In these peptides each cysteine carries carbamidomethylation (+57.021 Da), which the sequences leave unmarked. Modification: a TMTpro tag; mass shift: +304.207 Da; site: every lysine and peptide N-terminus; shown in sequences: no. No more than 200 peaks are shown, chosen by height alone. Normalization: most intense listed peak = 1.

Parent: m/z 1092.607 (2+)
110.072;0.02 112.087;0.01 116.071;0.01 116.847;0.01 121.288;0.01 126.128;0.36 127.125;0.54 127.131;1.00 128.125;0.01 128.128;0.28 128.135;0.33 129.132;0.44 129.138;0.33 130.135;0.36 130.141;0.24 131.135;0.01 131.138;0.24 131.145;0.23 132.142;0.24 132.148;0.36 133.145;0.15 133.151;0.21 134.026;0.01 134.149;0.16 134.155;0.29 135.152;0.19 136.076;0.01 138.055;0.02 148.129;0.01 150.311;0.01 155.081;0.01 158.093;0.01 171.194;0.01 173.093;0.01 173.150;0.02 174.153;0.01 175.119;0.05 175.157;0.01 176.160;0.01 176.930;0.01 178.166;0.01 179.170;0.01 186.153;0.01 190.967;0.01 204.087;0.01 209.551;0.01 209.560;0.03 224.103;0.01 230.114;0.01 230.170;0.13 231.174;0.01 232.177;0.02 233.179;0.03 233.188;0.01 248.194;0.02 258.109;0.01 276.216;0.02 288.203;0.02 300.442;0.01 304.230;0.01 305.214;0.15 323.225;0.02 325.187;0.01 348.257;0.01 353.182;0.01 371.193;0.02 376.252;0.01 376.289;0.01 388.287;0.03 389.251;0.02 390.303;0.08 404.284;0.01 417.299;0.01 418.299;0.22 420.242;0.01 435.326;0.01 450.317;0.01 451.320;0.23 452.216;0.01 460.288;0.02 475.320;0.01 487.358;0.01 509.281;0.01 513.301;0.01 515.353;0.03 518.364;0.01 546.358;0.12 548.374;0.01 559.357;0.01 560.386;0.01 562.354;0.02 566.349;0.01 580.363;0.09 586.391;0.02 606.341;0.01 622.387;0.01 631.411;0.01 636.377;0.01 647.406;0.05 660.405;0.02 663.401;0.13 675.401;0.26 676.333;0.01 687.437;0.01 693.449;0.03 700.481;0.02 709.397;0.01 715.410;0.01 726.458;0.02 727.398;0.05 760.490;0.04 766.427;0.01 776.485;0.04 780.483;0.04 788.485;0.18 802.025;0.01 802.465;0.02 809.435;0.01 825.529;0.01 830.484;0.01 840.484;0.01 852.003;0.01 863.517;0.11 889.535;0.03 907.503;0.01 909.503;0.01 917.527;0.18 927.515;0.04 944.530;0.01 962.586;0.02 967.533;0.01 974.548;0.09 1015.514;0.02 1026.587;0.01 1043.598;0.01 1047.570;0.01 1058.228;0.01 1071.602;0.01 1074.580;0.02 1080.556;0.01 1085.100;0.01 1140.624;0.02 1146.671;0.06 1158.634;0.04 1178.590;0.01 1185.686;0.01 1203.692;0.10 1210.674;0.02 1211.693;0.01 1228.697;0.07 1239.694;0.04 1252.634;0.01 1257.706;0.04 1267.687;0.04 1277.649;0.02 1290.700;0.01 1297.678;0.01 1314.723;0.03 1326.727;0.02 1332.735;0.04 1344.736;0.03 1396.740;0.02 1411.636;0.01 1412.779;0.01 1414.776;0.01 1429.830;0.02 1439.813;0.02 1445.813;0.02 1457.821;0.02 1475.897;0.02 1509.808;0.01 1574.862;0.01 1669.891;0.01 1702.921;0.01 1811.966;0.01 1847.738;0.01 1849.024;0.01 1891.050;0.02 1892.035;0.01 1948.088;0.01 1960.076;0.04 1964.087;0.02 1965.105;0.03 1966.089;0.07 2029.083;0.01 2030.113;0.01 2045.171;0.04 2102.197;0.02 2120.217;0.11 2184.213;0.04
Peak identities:
y1: 451.320
y2: 580.363
y3: 727.398
y4: 840.484
y5: 927.515
y6: 1026.587
y8: 1210.674
y9: 1267.687
y10: 1396.740
y11: 1509.808
b1: 418.299
b2: 546.358
b3: 675.401
b4: 788.485
b5: 917.527
b6: 974.548
b7: 1071.602
b8: 1158.634
b9: 1257.706
b10: 1344.736
b11: 1457.821
y2-18: 562.354
y3-64: 663.401
y4-64: 776.485
y5-64: 863.517
y5-18: 909.503
y6-64: 962.586
y8-64: 1146.671
y9-64: 1203.692
y10-64: 1332.735
y11-64: 1445.813
y12-64: 1574.862
y13-64: 1702.921
b8-18: 1140.624
b9-18: 1239.694
b10-18: 1326.727
b11-18: 1439.813
b13-64: 1669.891
a1: 390.303
a2: 518.364
a3: 647.406
a4: 760.490
a5: 889.535
a11: 1429.830
precursor: 2184.213
int. GP: 155.081
int. QE-28: 230.114
int. QE: 258.109
int. QEI-18: 353.182
int. QEI: 371.193
intact tag: 305.214
tag reporter: 126.128
tag reporter: 127.125
tag reporter: 127.131
tag reporter: 128.125
tag reporter: 128.128
tag reporter: 128.135
tag reporter: 129.132
tag reporter: 129.138
tag reporter: 130.135
tag reporter: 130.141
tag reporter: 131.135
tag reporter: 131.138
tag reporter: 131.145
tag reporter: 132.142
tag reporter: 132.148
tag reporter: 133.145
tag reporter: 133.151
tag reporter: 134.149
tag reporter: 134.155
tag reporter: 135.152
Assignment: LQEIEGPSVSIM[+15.9949]EK (confidence 99%)
Modifications: oxidation on M12 | Chemical formula: C83[13C]14H164N18[15N]4O31S | Share of listed intensity explained: 83% | Protein's organism: Homo sapiens | Observed mass: 2183.199 Da | Order not shown by the fragments: none

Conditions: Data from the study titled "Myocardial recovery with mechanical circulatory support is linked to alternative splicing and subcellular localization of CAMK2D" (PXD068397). Taxonomy: Homo sapiens. Proteins were cut into peptides with trypsin. Acquisition instrument: Q Exactive HF-X. Where isotope peaks gave a fragment's charge, it was converted to its singly charged m/z.